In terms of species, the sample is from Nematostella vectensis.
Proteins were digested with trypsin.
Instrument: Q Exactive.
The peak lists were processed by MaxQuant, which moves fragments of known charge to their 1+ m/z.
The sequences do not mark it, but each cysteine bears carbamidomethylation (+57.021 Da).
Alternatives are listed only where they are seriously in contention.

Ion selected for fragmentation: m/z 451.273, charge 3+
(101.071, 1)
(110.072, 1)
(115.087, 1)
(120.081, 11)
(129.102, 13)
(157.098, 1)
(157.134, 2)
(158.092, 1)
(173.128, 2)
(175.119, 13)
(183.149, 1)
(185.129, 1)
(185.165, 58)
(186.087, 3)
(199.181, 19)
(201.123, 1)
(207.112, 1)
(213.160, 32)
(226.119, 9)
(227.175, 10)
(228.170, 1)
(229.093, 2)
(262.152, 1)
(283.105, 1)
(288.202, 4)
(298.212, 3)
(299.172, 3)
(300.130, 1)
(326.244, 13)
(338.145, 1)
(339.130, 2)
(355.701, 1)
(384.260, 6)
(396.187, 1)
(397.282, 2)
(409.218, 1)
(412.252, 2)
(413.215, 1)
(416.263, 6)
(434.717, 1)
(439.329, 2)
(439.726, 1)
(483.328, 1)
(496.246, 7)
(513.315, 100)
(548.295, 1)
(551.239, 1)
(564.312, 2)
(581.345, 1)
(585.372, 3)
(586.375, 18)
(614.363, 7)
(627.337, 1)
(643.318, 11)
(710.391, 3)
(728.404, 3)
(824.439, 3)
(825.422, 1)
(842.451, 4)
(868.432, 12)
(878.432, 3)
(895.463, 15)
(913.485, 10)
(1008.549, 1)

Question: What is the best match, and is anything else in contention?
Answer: LVIIANNTPQLR (prob. 99%)

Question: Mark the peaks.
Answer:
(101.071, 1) Q immonium
(110.072, 1) ?
(115.087, 1) ?
(120.081, 11) ?
(129.102, 13) ?
(157.098, 1) ?
(157.134, 2) int IA-CO
(158.092, 1) y1-NH3
(173.128, 2) ?
(175.119, 13) y1
(183.149, 1) ?
(185.129, 1) int IA
(185.165, 58) a2
(186.087, 3) int AN
(199.181, 19) int II-CO
(201.123, 1) ?
(207.112, 1) ?
(213.160, 32) b2
(226.119, 9) int PQ
(227.175, 10) int II
(228.170, 1) ?
(229.093, 2) int NN
(262.152, 1) ?
(283.105, 1) ?
(288.202, 4) y2
(298.212, 3) int IIA
(299.172, 3) y5-NH3²⁺
(300.130, 1) int ANN
(326.244, 13) b3
(338.145, 1) ?
(339.130, 2) ?
(355.701, 1) y6-H2O²⁺
(384.260, 6) ?
(396.187, 1) ?
(397.282, 2) int VIIA
(409.218, 1) ?
(412.252, 2) int IIAN
(413.215, 1) y7-NH3²⁺
(416.263, 6) y3
(434.717, 1) ?
(439.329, 2) b4
(439.726, 1) ?
(483.328, 1) ?
(496.246, 7) ?
(513.315, 100) y4
(548.295, 1) ?
(551.239, 1) ?
(564.312, 2) ?
(581.345, 1) ?
(585.372, 3) ?
(586.375, 18) ?
(614.363, 7) y5
(627.337, 1) ?
(643.318, 11) ?
(710.391, 3) y6-H2O
(728.404, 3) y6
(824.439, 3) y7-H2O
(825.422, 1) y7-NH3
(842.451, 4) y7
(868.432, 12) ?
(878.432, 3) ?
(895.463, 15) ?
(913.485, 10) y8
(1008.549, 1) ?

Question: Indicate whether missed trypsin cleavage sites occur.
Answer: The peptide contains none.

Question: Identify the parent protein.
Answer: Large ribosomal subunit protein eL30 (NEMVEDRAFT_v1g180772, A7RQD8), residues 45 to 56.

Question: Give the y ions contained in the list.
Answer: y1, y2, y3, y4, y5, y6, y7 and y8.